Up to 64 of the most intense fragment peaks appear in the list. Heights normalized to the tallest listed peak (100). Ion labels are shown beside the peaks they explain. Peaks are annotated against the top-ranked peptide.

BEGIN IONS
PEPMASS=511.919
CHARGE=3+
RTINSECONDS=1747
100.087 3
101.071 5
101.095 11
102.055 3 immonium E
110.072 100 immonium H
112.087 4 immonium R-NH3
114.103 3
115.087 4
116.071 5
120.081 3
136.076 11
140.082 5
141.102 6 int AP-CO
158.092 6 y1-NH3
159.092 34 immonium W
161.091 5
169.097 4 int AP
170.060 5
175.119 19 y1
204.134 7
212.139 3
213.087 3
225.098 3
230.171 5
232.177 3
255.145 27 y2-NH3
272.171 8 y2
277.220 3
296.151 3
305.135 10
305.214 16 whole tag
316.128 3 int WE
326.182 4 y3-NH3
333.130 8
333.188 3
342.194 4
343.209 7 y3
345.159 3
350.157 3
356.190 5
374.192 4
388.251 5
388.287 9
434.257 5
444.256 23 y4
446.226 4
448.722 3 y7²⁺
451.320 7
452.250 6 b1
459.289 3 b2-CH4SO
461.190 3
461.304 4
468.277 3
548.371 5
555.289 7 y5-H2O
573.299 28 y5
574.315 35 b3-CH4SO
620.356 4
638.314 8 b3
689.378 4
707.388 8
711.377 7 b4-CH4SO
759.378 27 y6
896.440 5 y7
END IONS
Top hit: (tmtpro)-M(ox)ADHWETAPR - confident, 99%
Modified residues: a TMTpro tag on the N-terminus and oxidation on M1; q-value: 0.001; Organism: Homo sapiens; Neutral mass: 1532.735 Da; Order not shown by the fragments: A2-D3

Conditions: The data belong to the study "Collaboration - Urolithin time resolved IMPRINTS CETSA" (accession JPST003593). The sample analysed here came from Homo sapiens. The protease used was trypsin. Setup: Q Exactive, HCD.